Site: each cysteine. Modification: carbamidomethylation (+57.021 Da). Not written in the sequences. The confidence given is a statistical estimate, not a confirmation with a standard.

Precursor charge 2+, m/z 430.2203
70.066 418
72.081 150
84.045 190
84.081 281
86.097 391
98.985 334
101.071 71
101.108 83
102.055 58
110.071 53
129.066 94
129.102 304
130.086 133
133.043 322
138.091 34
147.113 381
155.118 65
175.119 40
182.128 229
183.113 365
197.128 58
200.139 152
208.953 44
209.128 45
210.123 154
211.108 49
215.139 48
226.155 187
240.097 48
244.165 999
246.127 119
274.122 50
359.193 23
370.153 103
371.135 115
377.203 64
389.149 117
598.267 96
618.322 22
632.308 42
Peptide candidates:
#1 QVCIDPK [almost certain]
PTMs: only the fixed ones
Calculated mass: 858.4269 Da
Intensity explained: 75%
Bond coverage: 4 of 6
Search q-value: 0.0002
Precursor neutral mass: 858.426 Da
Order not shown by the fragments: Q1-V2, C3-I4
Labelled peaks:
147.11: y1
244.17: y2
359.19: y3
632.31: y5
129.10: y1-H2O
130.09: y1-NH3
226.16: y2-H2O
210.12: b2-H2O
211.11: b2-NH3
370.15: b3-H2O
371.14: b3-NH3
598.27: b5-H2O
101.07: a1
200.14: a2
246.13: internal CI-CO
274.12: internal CI
389.15: internal CID
70.07: P immonium
72.08: V immonium
84.05: Q-NH3 immonium
84.08: K-NH3 immonium
86.10: L/I immonium
101.11: K immonium
133.04: C(cam) immonium

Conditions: Organism(s): Homo sapiens. Experimental condition: material: skin, forearm (sun-exposed). Enzyme used for proteolysis: trypsin. Instrument of acquisition: LTQ Orbitrap Velos.